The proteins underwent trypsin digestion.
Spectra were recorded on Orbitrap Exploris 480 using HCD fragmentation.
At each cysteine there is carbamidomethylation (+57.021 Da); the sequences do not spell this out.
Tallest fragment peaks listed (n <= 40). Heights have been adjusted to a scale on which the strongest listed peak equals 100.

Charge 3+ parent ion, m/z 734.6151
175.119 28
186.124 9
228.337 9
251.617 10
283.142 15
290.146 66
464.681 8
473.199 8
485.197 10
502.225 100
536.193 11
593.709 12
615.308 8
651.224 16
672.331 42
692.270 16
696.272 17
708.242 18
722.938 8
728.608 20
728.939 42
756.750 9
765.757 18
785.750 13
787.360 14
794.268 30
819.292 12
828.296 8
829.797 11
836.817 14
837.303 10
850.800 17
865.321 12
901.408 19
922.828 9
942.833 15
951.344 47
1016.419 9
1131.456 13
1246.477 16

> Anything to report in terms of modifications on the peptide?
None.

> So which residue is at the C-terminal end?
Arginine [R].

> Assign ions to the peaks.
y1 +R at 175.119, y2 +D at 290.146, y4 +PD at 502.225, y4++ at 251.617, y5 +I at 615.308, y6 +G at 672.331, y7 +D at 787.360, y8 +N at 901.408, y9 +D at 1016.419, y10 +D at 1131.456, y11 +D at 1246.477, y12++ +H at 692.270, y14++ +CD at 829.797, y15++ +A at 865.321, y16++ +D at 922.828, y17++ +G at 951.344, y19+++ +GK at 696.272, b5 at 473.199, b8 +ACD at 819.292, b10++ +HD at 536.193, b11++ +D at 593.709, b12++ +D at 651.224, b13++ +N at 708.242, b14++ +D at 765.757, b15++ +G at 794.268, b16++ +I at 850.800, y4-NH3 at 485.197, y17-NH3++ at 942.833, b3-H2O at 283.142, b14-H2O++ at 756.750, b15-NH3++ at 785.750, parent-H2O+++ at 728.608, parent-NH3+++ at 728.939, GK internal at 186.124

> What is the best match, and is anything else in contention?
DGKGDACDHDDDNDGIPDDR (prob. 99%)